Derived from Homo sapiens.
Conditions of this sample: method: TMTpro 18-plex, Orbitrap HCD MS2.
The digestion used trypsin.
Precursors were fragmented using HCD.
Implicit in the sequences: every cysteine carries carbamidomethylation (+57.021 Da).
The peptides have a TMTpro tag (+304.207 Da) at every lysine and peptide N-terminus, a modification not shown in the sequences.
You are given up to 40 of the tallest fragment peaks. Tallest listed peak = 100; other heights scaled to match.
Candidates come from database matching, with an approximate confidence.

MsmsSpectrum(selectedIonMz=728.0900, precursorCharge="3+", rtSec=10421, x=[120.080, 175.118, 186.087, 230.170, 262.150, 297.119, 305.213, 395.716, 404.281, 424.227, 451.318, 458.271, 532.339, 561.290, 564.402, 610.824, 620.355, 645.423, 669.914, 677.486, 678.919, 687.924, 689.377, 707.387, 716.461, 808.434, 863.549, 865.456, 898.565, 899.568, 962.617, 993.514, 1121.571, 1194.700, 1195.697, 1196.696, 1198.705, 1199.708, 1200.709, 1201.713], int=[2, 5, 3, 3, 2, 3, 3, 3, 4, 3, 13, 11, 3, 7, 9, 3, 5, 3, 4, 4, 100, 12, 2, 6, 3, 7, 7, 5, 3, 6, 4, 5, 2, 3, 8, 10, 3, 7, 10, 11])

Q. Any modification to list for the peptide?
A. No reportable modification.

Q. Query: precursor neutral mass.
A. 2181.248 Da; that is (m/z − 1.00728) times 3.

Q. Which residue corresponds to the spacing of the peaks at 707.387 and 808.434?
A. A residue mass of 101.048, that of threonine (T), matches the observed gap of 101.047.

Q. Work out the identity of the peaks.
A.
451.318  y1
564.402  y2
677.486  y3
863.549  y5
962.617  y6
404.281  b1
620.355  b3
707.387  b4
808.434  b5
865.456  b6
993.514  b7
1121.571  b8
689.377  b4-H2O
186.087  internal-GQ
305.213  cleaved tag

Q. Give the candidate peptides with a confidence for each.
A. VTDSTGQQVVGELLK
Estimated confidence: 0.99
Alternative assignments: none in contention